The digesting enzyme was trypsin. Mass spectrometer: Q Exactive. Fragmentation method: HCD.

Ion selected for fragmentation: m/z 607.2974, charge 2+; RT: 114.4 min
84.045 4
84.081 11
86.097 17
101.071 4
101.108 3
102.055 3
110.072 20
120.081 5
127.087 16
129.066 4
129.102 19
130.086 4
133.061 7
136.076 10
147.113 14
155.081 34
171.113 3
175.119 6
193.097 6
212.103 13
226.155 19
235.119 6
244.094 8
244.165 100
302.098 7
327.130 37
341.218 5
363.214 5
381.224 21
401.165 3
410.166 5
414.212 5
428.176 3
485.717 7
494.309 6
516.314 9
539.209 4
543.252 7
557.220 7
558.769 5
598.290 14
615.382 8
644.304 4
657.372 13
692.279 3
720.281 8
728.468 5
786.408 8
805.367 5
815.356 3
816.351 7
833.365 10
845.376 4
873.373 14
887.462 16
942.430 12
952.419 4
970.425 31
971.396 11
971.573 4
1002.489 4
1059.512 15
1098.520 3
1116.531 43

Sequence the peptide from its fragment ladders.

Converting the precursor at m/z 607.2974 (2+) to neutral mass gives 1212.580 Da.

From a start of water plus a proton (19.018), the y ions read from the C-terminal end:
y1 147.113: +128.095 = K
y2 244.165: +97.052 = P
y3 381.224: +137.059 = H
y4 494.309: +113.085 = L/I
y5 657.372: +163.063 = Y
y6 786.408: +129.036 = E
y7 887.462: +101.054 = T
y8 1002.489: +115.027 = D
y9 1059.512: +57.023 = G
y10 1116.531: +57.019 = G
Difference between MH+ and the last y ion: 97.06 = P

Reading from the N-terminal end, the b series starts at a proton (1.007):
b2 155.081: +154.074 = a gap that fits G + P (order open)
b3 212.103: +57.022 = G
b4 327.130: +115.027 = D
b5 428.176: +101.046 = T
b6 557.220: +129.044 = E
b7 720.281: +163.061 = Y
b8 833.365: +113.084 = L/I
b9 970.425: +137.060 = H
From the last b ion up to MH+ less water: 225.15 = a gap that fits K + P (order open)

The matching sequence is PGGDTEYLHPK, which has a calculated mass of 1212.578 Da. These steps cannot tell L from I.

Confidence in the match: 0.99
Peak identities:
147.113 y1 +K
244.165 y2 +P
381.224 y3 +H
494.309 y4 +L
657.372 y5 +Y
786.408 y6 +E
887.462 y7 +T
1002.489 y8 +D
1059.512 y9 +G
1116.531 y10 +G
558.769 y10^2+
155.081 b2 +PG
212.103 b3 +G
327.130 b4 +D
428.176 b5 +T
557.220 b6 +E
720.281 b7 +Y
833.365 b8 +L
970.425 b9 +H
485.717 b9^2+
129.102 y1-H2O
130.086 y1-NH3
226.155 y2-H2O
363.214 y3-H2O
1098.520 y10-H2O
410.166 b5-H2O
539.209 b6-H2O
815.356 b8-H2O
952.419 b9-H2O
127.087 a2
692.279 a7
805.367 a8
942.430 a9
598.290 precursor-H2O^2+
235.119 int(HP)
414.212 int(YLH)
543.252 int(EYLH)
84.045 immonium E-H2O
84.081 immonium K-NH3
86.097 immonium L/I
101.108 immonium K
102.055 immonium E
110.072 immonium H
136.076 immonium Y